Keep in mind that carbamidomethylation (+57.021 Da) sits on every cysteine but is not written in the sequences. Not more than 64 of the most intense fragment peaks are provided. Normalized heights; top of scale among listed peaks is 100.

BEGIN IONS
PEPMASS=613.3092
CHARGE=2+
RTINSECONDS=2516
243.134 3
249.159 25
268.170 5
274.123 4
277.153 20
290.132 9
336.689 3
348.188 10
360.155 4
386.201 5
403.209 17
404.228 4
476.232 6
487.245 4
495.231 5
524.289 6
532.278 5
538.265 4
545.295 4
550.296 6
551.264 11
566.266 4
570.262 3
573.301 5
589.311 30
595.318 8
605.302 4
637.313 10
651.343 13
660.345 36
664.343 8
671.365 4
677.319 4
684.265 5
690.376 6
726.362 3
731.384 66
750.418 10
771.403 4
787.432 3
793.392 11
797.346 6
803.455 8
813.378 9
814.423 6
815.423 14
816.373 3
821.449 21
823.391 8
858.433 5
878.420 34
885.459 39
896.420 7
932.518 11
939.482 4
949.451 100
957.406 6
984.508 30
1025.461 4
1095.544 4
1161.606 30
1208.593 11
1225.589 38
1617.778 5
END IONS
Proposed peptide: YLAM(+15.99)AAWLDR, probability 0.99
Modified residues: oxidation on M4; Elemental formula: C56H84N14O15S; Calculated monoisotopic mass: 1224.5961 Da; Precursor mass error: +6.3 ppm; Matched intensity: 51%; Bond coverage: 6 of 9; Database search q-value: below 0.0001; Protein's organism: Flavobacterium johnsoniae; Stretches of unproven order: Y1-L2, L8-R10
Fragment assignments: 589.31 y4+; 660.35 y5+; 731.38 y6+; 878.42 y7+; 949.45 y8+; 277.15 b2+; 348.19 b3+; 495.23 b4+; 566.27 b5+; 637.31 b6+; 823.39 b7+; 386.20 y3-NH3+; 814.42 y7-CH4SO+; 885.46 y8-CH4SO+; 573.30 b6-CH4SO+; 249.16 a2+

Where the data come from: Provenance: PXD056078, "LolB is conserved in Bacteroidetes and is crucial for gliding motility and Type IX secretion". Organism: Flavobacterium johnsoniae. Membranes pelleted by ultracentrifugation, inner membrane solubilized with N-lauroylsarcosine; FASP trypsin digestion; nanoElute2 60 min gradient, C18 25 cm column; timsTOF Pro PASEF; PEAKS label-free quantification. The digestion used trypsin. MS/MS acquired on timsTOF Pro.